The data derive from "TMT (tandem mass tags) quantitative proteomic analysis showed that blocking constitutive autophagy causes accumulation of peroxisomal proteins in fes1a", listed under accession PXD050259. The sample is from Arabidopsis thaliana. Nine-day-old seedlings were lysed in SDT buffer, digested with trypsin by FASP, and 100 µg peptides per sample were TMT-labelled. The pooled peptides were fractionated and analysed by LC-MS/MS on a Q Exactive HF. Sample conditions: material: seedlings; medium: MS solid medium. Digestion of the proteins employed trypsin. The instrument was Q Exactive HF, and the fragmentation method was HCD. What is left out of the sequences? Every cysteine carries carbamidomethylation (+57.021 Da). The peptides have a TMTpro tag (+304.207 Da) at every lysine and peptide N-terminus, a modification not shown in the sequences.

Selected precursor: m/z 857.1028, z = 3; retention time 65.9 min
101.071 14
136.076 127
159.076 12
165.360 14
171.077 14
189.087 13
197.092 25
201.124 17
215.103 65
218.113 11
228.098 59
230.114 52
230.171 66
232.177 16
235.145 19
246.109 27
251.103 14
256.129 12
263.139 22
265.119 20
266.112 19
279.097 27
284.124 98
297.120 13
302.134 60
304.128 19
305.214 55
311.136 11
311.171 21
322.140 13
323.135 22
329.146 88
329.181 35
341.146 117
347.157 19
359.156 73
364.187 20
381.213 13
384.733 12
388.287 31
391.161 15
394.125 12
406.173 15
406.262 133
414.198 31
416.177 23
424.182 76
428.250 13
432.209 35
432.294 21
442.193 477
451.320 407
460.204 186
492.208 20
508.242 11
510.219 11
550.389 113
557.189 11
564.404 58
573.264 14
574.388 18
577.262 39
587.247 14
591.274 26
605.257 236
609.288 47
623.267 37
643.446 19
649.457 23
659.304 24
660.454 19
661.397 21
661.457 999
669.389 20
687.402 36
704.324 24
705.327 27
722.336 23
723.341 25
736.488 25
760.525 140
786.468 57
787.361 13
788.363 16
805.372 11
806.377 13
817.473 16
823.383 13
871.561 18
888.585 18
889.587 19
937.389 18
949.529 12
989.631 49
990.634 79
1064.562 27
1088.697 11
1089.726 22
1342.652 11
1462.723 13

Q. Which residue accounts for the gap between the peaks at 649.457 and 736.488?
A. A residue mass of 87.032, that of serine (S), matches the observed gap of 87.031.

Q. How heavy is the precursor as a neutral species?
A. M = (m/z − 1.00728) × 3 = 2568.287 Da.

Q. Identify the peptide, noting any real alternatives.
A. {"TPPSVYDYDMDSGTSVVK": 0.99}

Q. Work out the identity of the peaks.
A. y1+ (451.320), y2+ (550.389), y3+ (649.457), y4+ (736.488), b1+ (406.262), b4+ (687.402), b5+ (786.468), b6+ (949.529), b7+ (1064.562), b9+ (1342.652), b4-H2O+ (669.389), imm(Y) (136.076), tag ion (305.214)

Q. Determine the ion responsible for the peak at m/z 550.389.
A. The ion y2+ gives the peak at m/z 550.389; it corresponds to the last 2 residues (VK), charge 1+.

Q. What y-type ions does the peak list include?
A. y1, y2, y3 and y4.

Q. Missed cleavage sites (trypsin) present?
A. No site was missed.

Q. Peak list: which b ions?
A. b1, b4, b5, b6, b7 and b9.